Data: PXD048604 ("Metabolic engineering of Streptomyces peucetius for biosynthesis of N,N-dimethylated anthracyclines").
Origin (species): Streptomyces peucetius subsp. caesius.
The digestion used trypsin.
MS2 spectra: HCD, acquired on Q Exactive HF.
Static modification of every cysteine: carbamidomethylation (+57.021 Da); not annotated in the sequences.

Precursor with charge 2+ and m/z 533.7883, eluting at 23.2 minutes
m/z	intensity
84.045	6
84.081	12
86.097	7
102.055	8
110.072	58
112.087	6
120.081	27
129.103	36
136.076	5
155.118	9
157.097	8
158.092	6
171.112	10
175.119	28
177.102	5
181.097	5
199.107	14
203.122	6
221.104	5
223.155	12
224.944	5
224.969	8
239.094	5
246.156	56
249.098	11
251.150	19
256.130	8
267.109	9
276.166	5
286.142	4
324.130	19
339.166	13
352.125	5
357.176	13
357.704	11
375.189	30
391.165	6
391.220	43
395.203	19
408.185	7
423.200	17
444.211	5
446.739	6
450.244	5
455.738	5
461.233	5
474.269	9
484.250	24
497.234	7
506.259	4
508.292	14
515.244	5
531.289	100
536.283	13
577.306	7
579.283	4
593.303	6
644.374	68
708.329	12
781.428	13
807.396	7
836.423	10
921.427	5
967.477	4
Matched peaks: 84.05 is Imm-E-H2O; 86.10 is Imm-L/I; 102.06 is Imm-E; 110.07 is Imm-H; 112.09 is Imm-R-NH3; 129.10 is a2; 157.10 is b2; 158.09 is y1-NH3; 171.11 is internal LG; 175.12 is y1; 223.16 is internal HL-CO; 246.16 is y2; 249.10 is internal EH-H2O; 251.15 is internal HL; 267.11 is internal EH; 286.14 is b3; 324.13 is internal GEH; 357.18 is internal GVEA; 391.22 is y7^2+; 395.20 is a4; 423.20 is b4; 446.74 is y8-H2O^2+; 455.74 is y8^2+; 474.27 is y4; 484.25 is y9^2+; 508.29 is a5; 531.29 is y5; 536.28 is b5; 593.30 is b6; 644.37 is y6; 781.43 is y7
Putative peptide: VGEHLGVEAR
Confidence: very likely, 95%
Elemental formula: C45H75N15O15
Theoretical neutral mass: 1065.5567 Da
Precursor mass error: +5.0 ppm
Intensity explained: 71%
Bonds covered: 8 of 9